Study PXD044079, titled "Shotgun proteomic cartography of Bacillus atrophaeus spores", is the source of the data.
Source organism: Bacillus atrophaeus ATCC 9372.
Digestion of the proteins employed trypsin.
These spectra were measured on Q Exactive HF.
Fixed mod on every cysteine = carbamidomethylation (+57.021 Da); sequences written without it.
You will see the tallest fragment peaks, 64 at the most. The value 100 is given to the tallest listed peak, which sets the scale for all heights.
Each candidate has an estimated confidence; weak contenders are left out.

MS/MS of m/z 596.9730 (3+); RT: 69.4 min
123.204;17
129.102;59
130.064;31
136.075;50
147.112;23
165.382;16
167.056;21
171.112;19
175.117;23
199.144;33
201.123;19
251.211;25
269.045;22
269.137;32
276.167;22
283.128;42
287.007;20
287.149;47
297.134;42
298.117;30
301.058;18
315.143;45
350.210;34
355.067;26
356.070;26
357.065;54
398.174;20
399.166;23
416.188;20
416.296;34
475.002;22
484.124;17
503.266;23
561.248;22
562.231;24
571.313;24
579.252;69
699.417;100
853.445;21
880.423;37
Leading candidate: ISEIM[+15.9949]EEELPADIRK (fairly high)
Modifications: oxidation on M5
Molecular formula: C76H129N19O28S
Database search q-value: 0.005
Protein's organism: Bacillus atrophaeus
Observed mass: 1787.897 Da
Residues whose order the peaks leave open: I1-S2, E3-L9, P10-D12, I13-R14
Fragment annotation:
ion	m/z
y6	699.417
y1-H2O	129.102
y3	416.296
y6++	350.210
y1	147.112
b2	201.123